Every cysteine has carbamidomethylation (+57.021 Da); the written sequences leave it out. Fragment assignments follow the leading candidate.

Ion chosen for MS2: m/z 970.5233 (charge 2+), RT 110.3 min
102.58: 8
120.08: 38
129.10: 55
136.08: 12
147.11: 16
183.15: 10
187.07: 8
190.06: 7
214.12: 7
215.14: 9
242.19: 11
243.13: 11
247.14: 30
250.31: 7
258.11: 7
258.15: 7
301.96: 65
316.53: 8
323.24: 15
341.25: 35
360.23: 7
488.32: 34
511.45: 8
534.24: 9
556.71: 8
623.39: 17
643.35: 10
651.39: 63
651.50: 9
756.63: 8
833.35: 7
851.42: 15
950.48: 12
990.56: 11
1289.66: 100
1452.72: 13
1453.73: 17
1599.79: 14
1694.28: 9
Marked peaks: [(147.11, "y1"), (534.24, "y4"), (851.42, "y7"), (950.48, "y8"), (1289.66, "y11"), (1452.72, "y12"), (1599.79, "y13"), (242.19, "b2"), (341.25, "b3"), (488.32, "b4"), (651.39, "b5"), (990.56, "b8"), (129.10, "y1-18"), (258.15, "y2-18"), (323.24, "b3-18"), (623.39, "a5"), (215.14, "int(EI-28)"), (243.13, "int(EI)"), (247.14, "int(VF)"), (360.23, "int(LVF)"), (120.08, "imm F"), (136.08, "imm Y"), (1453.73, "y12 isotope")]
Peptide matches:
1. KLVFYPEIVGFIEEEK | 99%
Theoretical neutral mass: 1939.0343 Da
Error: -1.1 ppm
Matched intensity: 75%
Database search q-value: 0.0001
Precursor neutral mass: 1939.032 Da
Order not shown by the fragments: K1-L2, P6-I8, G10-I12

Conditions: In terms of species, the sample is from Arabidopsis thaliana. The sample: strain: Columbia-0; genotype: wild type. Digestion enzyme: trypsin. Instrument: Q Exactive HF, HCD.